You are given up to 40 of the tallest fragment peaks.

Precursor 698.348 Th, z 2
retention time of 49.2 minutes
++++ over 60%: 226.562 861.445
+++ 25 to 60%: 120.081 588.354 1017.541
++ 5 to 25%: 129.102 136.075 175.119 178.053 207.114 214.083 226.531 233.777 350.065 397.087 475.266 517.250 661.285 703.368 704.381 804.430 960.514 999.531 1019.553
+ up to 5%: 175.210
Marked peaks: 175.12 (y1 +R), 475.27 (y5), 588.35 (y6 +I), 703.37 (y7 +D), 804.43 (y8 +T), 861.45 (y9 +G), 960.51 (y10 +V), 1017.54 (y11 +G), 999.53 (y11-18), 214.08 (b3-18), 517.25 (b6-18), 120.08 (imm(F))
Top candidate: GSSFGVGTDIGGSVR
Probability: 99%
Modifications: none
Calculated mass: 1394.6790 Da
Backbone bonds with an ion: 8 of 14
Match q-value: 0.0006
Order taken from the database: G1-F4, G11-V14

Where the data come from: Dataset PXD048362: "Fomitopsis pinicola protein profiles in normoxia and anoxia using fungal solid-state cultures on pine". The origin of the sample is Fomitopsis pinicola. Proteolytic enzyme: trypsin. The mass spectrometer was Orbitrap Exploris 480.